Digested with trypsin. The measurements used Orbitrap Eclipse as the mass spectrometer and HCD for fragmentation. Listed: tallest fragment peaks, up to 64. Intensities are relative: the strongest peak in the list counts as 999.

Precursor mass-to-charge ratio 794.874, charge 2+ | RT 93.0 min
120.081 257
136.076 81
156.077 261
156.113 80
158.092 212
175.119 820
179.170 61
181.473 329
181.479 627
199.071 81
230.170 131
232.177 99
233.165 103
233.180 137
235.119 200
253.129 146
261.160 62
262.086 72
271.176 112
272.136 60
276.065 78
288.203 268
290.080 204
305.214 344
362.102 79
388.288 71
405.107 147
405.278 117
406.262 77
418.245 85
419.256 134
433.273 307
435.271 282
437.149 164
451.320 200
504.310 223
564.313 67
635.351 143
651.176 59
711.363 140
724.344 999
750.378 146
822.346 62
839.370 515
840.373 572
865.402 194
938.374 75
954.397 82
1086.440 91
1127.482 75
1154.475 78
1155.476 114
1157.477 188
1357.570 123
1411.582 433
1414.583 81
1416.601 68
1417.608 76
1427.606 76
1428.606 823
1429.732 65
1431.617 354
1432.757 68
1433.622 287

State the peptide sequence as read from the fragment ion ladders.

For the precursor at m/z 794.874 in charge state 2+, the neutral mass is 1587.733 Da.

For the y series, read from the C-terminus and start from water plus a proton (19.018):
y1 175.119: +156.101 = R
y2 288.203: +113.084 = L/I
y3 435.271: +147.068 = F
y4 564.313: +129.042 = E
y5 724.344: +160.031 = C(+57.02)
y6 839.370: +115.026 = D
y7 954.397: +115.027 = D
Delta (MH+ - last y): 634.34 = a gap of unknown composition

b ladder, read from the N-terminal end, beginning with a proton (1.007):
b1 433.273: +432.266 = Q with the terminal +304.21
b2 504.310: +71.037 = A
b3 635.351: +131.041 = M
b4 750.378: +115.027 = D
b5 865.402: +115.024 = D
b7 1154.475: +289.073 = perhaps C(+57.02) + E (order unknown)
MH+ less water exceeds the last b ion by 416.26, corresponding to a gap of unknown composition

The matched sequence, (tmtpro)-QAMDDC(cam)EFLR, has a theoretical mass of 1587.735 Da. The masses do not tell L from I, so that choice is not read from the ladders.

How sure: confident
Explained peaks: Imm-F (120.081), y1-NH3 (158.092), y1 (175.119), y2-NH3 (271.176), y2 (288.203), intact tag (305.214), int(MDD) (362.102), int(DC(cam)E) (405.107), a1 (405.278), y3-NH3 (418.245), b1 (433.273), y3 (435.271), int(C(cam)EF) (437.149), b2 (504.310), y4 (564.313), b3 (635.351), y5 (724.344), b4 (750.378), y6-NH3 (822.346), y6 (839.370), b5 (865.402), y7 (954.397), b7 (1154.475)